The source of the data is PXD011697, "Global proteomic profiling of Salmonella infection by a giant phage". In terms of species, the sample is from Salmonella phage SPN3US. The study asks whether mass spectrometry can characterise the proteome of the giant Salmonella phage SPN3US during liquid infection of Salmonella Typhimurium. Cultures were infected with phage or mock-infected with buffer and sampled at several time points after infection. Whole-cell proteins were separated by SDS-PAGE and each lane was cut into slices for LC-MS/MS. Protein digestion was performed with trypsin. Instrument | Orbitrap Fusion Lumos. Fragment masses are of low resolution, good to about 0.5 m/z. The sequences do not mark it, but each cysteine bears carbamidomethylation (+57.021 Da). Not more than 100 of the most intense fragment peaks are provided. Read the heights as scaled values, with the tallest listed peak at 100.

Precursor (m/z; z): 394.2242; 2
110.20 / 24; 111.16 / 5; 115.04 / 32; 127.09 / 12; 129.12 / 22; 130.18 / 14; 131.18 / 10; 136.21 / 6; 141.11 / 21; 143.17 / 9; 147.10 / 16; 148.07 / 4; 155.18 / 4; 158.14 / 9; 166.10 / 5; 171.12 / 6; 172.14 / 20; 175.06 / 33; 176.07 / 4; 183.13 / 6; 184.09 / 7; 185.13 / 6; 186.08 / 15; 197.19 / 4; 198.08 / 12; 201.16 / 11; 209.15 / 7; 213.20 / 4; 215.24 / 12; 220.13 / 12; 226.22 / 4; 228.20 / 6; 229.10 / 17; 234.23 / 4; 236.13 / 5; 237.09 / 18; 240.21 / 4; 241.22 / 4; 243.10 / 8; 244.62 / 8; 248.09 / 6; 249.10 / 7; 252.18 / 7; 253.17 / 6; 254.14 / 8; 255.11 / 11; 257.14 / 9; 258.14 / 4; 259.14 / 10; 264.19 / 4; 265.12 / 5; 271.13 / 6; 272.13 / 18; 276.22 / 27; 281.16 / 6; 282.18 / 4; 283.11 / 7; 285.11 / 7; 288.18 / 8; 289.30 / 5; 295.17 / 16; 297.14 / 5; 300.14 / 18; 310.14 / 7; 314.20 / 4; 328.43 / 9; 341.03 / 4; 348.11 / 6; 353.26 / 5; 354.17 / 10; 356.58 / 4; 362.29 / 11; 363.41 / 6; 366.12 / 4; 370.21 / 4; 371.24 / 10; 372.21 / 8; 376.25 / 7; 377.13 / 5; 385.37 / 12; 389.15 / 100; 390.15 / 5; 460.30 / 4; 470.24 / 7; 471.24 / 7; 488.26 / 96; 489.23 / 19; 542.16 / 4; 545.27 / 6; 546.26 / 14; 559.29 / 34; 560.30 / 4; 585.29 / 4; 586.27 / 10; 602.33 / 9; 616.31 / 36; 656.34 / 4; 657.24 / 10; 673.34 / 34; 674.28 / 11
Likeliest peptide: GGGGAVLTR (99%)
Modified residues: none
Molecular formula: C32H58N12O11
Theoretical neutral mass: 786.4348 Da
Intensity explained: 47%
Residues whose order the peaks leave open: none
Peak labels: 389.15 is y3, 488.26 is y4, 616.31 is y6, 559.29 is y5, 673.34 is y7, 175.06 is y1, 115.04 is b2, 276.22 is y2, 172.14 is b3, 489.23 is y4 isotope, 300.14 is b5, 229.10 is b4, 385.37 is p-18(2+), 674.28 is y7 isotope, 371.24 is y3-18, 259.14 is y2-17, 244.62 is y4(2+), 471.24 is y4-17, 470.24 is y4-18, 390.15 is y3 isotope, 656.34 is y7-17, 560.30 is y5 isotope